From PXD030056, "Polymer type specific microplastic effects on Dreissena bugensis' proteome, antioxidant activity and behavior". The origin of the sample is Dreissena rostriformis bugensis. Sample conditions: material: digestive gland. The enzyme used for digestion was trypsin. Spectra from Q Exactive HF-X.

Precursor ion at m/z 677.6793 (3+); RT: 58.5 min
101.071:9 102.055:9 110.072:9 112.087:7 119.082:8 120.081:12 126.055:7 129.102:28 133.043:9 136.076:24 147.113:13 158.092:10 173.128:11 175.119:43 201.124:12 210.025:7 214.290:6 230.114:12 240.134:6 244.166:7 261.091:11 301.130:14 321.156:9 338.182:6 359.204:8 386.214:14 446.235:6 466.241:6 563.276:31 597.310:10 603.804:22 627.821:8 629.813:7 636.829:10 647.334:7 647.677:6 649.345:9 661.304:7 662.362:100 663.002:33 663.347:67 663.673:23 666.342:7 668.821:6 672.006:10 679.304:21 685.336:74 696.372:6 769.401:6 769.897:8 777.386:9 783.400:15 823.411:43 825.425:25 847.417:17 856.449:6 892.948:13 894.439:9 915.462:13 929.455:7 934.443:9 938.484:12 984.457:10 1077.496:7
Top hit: TQRPNVELC(+57.02)RDPVQYR
P(correct): 99%
Modified residues: carbamidomethylation on C9
Monoisotopic mass: 2030.0116 Da
Mass error: +2.2 ppm
Fragment annotation: 101.071: imm(Q) | 102.055: imm(E) | 112.087: imm(R-NH3) | 133.043: imm(C(cam)) | 136.076: imm(Y) | 158.092: y1-NH3 | 175.119: y1 | 230.114: b2 | 321.156: y2-NH3 | 338.182: y2 | 386.214: b3 | 466.241: y3 | 597.310: b5 | 603.804: y9^2+ | 627.821: b10^2+ | 662.362: y5 | 672.006: parent-NH3^3+ | 685.336: b11^2+ | 696.372: b6 | 777.386: y6 | 783.400: b13^2+ | 823.411: y13^2+ | 825.425: b7 | 847.417: b14^2+ | 892.948: y14-NH3^2+